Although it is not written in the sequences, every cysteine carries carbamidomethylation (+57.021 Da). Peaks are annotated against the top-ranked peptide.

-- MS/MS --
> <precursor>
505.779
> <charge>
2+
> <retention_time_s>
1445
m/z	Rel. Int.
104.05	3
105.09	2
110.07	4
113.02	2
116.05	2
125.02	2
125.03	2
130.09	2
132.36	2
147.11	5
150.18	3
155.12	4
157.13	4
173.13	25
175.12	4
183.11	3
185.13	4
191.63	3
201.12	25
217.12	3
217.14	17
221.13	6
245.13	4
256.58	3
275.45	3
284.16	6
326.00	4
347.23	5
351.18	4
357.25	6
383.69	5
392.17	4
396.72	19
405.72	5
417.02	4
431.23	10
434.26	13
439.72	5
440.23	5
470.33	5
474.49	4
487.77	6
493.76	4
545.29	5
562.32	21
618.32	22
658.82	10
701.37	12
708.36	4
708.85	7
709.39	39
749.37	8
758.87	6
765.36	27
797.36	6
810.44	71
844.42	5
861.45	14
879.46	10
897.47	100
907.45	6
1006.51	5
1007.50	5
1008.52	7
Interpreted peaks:
mz,ion
897.47,y8
810.44,y7
709.39,y6
201.12,b2
173.13,a2
562.32,y5
396.72,y7-H2O²⁺
434.26,y4
431.23,b4-H2O
879.46,y8-H2O
284.16,b3-H2O
545.29,y5-NH3
147.11,y1
440.23,y8-H2O²⁺
405.72,y7²⁺
347.23,y3
183.11,b2-H2O
130.09,y1-NH3
Possible peptides:
- ISTFQSSLK - confident, 99%
Chemical formula: C45H75N11O15
Matched intensity: 57%
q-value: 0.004
Source protein: Receptor family ligand binding region (FEAC_17160, A0A0D8FU55)
Position in protein: 301-309
Specificity: one end was not made by the enzyme

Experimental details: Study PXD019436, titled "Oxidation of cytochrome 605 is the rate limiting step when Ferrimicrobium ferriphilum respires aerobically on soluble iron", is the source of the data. Derived from Ferrimicrobium acidiphilum DSM 19497. The sample: strain: DSM 19497; material: cells. Peptides were produced with trypsin as the protease. MS instrument: Orbitrap Fusion | fragmentation: HCD.